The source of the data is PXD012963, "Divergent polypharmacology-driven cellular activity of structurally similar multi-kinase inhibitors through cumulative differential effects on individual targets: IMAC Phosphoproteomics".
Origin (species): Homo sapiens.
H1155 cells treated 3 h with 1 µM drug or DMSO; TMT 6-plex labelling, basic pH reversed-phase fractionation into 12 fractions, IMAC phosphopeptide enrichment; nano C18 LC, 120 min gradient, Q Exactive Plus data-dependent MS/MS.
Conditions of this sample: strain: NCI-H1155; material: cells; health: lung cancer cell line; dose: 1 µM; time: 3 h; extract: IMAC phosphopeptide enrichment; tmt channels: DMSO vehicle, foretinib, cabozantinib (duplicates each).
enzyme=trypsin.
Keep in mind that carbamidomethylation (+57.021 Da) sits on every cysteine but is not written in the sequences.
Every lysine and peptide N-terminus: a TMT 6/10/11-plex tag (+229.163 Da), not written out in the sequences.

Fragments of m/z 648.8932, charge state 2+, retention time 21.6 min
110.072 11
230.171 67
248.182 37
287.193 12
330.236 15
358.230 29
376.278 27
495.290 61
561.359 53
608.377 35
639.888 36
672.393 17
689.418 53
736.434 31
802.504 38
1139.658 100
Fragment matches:
  376.278 y1 +K
  561.359 y4 +GGA
  689.418 y5 +Q
  802.504 y6 +L
  287.193 b1 +G
  358.230 b2 +A
  495.290 b3 +H
  608.377 b4 +L
  736.434 b5 +Q
  672.393 y5-NH3
  330.236 a2
  639.888 precursor-H2O++
  110.072 immonium H
  230.171 cleaved tag
Candidate: GAHLQGGAK, 99%
Calculated monoisotopic mass: 1295.7716 Da; Precursor error: +0.2 ppm; Intensity explained: 78%; Backbone bonds with an ion: 6 of 8; Species: Homo sapiens; Cleavage: one end was not made by the enzyme; Residues the ladder does not order: G6-A8